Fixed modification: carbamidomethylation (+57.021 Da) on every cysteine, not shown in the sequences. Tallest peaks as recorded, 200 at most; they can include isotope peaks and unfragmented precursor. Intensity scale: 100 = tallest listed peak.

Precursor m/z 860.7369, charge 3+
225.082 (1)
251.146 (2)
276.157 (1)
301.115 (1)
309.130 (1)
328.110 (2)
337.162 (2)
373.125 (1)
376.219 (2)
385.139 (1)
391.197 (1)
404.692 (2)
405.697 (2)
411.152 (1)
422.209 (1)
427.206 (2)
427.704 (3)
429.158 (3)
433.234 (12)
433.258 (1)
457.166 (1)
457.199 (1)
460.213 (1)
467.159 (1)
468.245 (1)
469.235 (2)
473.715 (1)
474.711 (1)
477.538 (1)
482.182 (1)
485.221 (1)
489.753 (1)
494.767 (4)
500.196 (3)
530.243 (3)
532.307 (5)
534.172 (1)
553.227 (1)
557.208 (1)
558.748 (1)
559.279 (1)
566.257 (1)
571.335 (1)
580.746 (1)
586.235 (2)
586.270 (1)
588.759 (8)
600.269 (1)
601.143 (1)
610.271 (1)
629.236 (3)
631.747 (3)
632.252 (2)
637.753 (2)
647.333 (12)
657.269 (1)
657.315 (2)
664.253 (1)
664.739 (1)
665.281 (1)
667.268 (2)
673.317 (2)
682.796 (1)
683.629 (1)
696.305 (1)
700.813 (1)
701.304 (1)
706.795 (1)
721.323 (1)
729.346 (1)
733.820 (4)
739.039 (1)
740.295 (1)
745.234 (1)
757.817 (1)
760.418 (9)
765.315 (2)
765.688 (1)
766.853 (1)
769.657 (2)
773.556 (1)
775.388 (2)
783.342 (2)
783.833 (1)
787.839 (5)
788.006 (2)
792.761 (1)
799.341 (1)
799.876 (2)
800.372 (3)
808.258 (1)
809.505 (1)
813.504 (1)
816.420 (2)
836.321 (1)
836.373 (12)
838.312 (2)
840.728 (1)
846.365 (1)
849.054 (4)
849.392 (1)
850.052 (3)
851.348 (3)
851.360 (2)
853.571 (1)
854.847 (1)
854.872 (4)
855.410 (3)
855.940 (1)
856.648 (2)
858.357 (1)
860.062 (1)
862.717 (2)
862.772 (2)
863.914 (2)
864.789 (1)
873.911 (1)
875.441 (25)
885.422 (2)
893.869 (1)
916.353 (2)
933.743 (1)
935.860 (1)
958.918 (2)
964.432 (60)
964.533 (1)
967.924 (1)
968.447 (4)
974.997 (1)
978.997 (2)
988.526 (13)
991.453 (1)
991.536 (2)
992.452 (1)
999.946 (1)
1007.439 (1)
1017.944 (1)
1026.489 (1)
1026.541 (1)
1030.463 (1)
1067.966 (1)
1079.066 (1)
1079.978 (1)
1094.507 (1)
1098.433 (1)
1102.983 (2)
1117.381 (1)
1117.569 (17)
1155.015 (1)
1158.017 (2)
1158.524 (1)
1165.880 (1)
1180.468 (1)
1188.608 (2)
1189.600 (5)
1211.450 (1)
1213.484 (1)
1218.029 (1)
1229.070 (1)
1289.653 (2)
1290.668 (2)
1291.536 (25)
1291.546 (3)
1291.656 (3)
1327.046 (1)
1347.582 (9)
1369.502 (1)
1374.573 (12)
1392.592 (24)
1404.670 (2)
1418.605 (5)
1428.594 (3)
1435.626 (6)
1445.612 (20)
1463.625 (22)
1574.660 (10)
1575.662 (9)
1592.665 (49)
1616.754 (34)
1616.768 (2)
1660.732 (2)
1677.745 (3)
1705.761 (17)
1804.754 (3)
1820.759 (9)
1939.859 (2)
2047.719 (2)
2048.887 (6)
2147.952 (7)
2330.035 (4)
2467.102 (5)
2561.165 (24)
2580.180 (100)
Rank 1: LHGNHNYQPDDTAELDIDVGTQK
Probability correct: 0.99
Lower-ranked matches: none
Mods: none | Chemical formula: C109H166N32O41 | Mass error: +0.0 ppm | Share of listed intensity explained: 64% | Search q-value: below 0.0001 | Neutral mass: 2579.189 Da
Annotation: b2 (251.146), HGN internal (309.130), PDD internal (328.110), b6^2+ (337.162), y3 (376.219), b4 (422.209), PDDT internal (429.158), y4 (433.234), b8-18^2+ (473.715), y9^2+ (494.767), PDDTA internal (500.196), y5 (532.307), b5 (559.279), b10^2+ (588.759), PDDTAE internal (629.236), b11-17^2+ (637.753), y6 (647.333), b6 (673.317), y7 (760.418), b14-18^2+ (787.839), y15-18^2+ (799.876), y15-17^2+ (800.372), b7 (836.373), y16-18^2+ (863.914), y8 (875.441), b17-17^2+ (958.918), b8 (964.432), y9 (988.526), y19^2+ (1079.978), b20^2+ (1102.983), y10 (1117.569), y11 (1188.608), y12 (1289.653), y12 13C (1290.668), b11 (1291.546), b12-18 (1374.573), b12 (1392.592), y13 (1404.670), a13 (1435.626), b13-18 (1445.612), b13 (1463.625), b14-18 (1574.660), b14-18 13C (1575.662), b14 (1592.665), y15 (1616.768), a15 (1677.745), b15 (1705.761), b16 (1820.759), b18 (2048.887), b19 (2147.952), y21 (2330.035), y22 (2467.102), p (2580.180)

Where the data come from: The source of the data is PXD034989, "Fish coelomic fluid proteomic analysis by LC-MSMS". Enzyme used for proteolysis: trypsin. Data were collected on timsTOF Pro.